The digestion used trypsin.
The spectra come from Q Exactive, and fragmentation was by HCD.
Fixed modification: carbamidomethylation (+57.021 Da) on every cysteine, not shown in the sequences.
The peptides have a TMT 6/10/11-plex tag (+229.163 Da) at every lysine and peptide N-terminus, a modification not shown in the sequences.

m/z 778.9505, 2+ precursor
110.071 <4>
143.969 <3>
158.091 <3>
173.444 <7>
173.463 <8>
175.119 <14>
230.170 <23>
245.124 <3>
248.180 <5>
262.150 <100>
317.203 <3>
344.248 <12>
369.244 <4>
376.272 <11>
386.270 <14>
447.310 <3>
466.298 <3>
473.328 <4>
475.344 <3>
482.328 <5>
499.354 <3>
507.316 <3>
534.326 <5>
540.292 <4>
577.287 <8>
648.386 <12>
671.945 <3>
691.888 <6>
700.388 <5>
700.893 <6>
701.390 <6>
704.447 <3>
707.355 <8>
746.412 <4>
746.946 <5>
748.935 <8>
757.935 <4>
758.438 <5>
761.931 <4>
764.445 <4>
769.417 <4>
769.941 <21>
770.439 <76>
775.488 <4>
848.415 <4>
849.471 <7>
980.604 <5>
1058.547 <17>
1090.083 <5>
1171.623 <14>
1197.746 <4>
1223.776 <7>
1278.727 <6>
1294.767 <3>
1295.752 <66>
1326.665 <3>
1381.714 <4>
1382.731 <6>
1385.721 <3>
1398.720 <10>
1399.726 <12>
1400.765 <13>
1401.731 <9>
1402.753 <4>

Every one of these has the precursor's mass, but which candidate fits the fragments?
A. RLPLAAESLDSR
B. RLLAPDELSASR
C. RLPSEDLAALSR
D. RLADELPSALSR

A.

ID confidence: 99%
Ions assigned: 158.091 (y1-NH3), 175.119 (y1), 230.170 (tag ion), 245.124 (y2-NH3), 262.150 (y2), 386.270 (b1), 482.328 (b2-NH3), 499.354 (b2), 534.326 (b8 2+), 577.287 (y5), 648.386 (b10 2+), 691.888 (b11 2+), 769.941 (precursor-H2O 2+), 770.439 (precursor-NH3 2+), 848.415 (y8), 980.604 (b7), 1058.547 (y10), 1171.623 (y11), 1278.727 (b10-NH3), 1295.752 (b10)